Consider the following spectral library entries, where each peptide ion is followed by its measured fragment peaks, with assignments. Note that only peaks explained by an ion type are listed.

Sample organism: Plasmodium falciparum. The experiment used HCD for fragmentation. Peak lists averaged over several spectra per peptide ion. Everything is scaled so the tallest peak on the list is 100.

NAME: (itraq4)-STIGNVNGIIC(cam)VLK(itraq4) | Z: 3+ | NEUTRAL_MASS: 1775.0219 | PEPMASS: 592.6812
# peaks
133.044 : 10 (immonium C(cam)); 145.109 : 20 (whole tag); 172.072 : 6 (int GN); 214.120 : 3 (int NV); 232.113 : 18 (int C(cam)V-CO); 232.141 : 4 (b1+); 246.128 : 3 (int IC(cam)-CO); 260.108 : 8 (int C(cam)V); 274.124 : 13 (int IC(cam)); 291.216 : 100 (y1+)
332.205 : 4 (y4++); 333.191 : 11 (b2+); 373.193 : 6 (int IC(cam)V); 404.301 : 83 (y2+); 418.281 : 6 (a3+); 428.267 : 3 (b3-H2O+); 446.276 : 17 (b3+); 503.299 : 25 (b4+); 503.370 : 32 (y3+); 589.348 : 5 (a5+)
617.342 : 54 (b5+); 646.376 : 3 (y4-NH3+); 663.402 : 46 (y4+); 688.417 : 5 (a6+); 716.411 : 29 (b6+); 776.487 : 25 (y5+); 983.536 : 3 (b9-NH3+)
END
Chance of being right: 0.99